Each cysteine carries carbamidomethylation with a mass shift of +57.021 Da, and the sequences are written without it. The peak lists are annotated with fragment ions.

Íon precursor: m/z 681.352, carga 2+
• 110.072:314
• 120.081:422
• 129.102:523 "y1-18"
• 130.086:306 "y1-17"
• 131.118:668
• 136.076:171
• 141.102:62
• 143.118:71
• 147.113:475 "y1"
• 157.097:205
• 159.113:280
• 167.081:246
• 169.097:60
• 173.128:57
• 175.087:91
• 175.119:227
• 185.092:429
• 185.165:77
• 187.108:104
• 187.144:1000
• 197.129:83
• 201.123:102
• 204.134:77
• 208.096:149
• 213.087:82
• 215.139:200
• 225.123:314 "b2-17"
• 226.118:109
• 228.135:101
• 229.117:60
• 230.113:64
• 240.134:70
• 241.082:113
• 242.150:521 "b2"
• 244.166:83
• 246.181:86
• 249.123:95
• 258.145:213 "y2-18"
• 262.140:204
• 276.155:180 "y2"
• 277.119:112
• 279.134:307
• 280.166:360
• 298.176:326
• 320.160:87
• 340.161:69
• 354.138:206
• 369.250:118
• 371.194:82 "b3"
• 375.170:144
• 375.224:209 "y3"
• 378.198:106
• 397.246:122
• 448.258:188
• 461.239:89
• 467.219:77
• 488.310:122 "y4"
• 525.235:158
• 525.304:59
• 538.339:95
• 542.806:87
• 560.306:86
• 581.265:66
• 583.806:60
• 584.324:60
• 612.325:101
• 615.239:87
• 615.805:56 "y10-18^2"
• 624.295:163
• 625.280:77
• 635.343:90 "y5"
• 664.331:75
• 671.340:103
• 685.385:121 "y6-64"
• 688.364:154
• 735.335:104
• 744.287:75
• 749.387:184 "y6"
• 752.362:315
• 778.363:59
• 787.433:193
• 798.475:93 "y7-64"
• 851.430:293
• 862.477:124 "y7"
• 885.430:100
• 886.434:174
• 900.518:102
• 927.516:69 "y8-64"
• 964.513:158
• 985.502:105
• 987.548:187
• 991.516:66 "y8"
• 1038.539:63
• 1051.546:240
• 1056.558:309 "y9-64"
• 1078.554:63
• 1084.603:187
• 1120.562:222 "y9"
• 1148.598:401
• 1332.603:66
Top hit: LQEELNM(+15.99)LVEK (secure, 99%)
Elemental formula: C58H100N14O21S; Calculated mass: 1360.6908 Da; Cleavages seen: 9 of 10; Neutral mass: 1360.689 Da

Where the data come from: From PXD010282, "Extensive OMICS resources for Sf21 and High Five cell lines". Species listed for the study: Spodoptera frugiperda and Trichoplusia ni. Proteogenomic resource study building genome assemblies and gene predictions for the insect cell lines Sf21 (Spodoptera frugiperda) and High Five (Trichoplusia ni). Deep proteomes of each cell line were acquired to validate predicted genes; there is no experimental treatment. Conditions of this sample: strain: Sf21; material: cells; extract: tryptic peptides, high pH reversed-phase prefractionated; method: MaxQuant Andromeda peak list, HCD FTMS. Protein digestion was performed with trypsin. Fragments with a clear isotope pattern were recalculated as singly charged ions.